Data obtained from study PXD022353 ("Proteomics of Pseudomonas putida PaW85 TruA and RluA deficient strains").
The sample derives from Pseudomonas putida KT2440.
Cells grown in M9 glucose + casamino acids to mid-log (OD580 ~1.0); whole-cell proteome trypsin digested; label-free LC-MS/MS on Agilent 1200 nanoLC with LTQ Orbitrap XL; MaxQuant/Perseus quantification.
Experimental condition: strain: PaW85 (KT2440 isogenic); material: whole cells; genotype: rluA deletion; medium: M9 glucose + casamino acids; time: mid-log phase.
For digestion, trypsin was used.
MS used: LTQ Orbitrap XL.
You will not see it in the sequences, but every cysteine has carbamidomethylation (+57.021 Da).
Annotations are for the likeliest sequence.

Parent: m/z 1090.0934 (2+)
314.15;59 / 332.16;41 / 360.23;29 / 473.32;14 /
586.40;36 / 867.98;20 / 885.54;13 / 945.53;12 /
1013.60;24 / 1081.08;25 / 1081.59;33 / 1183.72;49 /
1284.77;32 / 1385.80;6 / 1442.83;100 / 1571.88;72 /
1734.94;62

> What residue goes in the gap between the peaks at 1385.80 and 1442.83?
The interval measures 57.03 and matches glycine (G), residue mass 57.02.

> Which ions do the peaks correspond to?
- 360.23: y3 +GRK
- 473.32: y4 +L
- 586.40: y5 +L
- 885.54: y8 +ALD
- 1013.60: y9 +Q
- 1183.72: y11 +GI
- 1284.77: y12 +T
- 1385.80: y13 +T
- 1442.83: y14 +G
- 1571.88: y15 +E
- 1734.94: y16 +Y
- 867.98: y16^2
- 332.16: b3 +ISM
- 314.15: b3-H2O
- 1081.08: p-H2O^2
- 1081.59: p-NH3^2

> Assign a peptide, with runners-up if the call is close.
{"ISMLYEGTTGIQALDLLGRK": "secure, 99%"}

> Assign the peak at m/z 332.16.
That's b3 at m/z 332.16, in other words the first 3 residues (ISM), charge 1+.

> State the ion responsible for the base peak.
m/z 1442.83, ion y14, the last 14 residues (GTTGIQALDLLGRK), charge 1+.

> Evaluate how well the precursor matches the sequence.
Since the calculated m/z is 1090.0932, the error works out to +0.2 ppm.

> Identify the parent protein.
3-methylmercaptopropionyl-CoA dehydrogenase (PP_0368, Q88QW6), residues 436 to 455.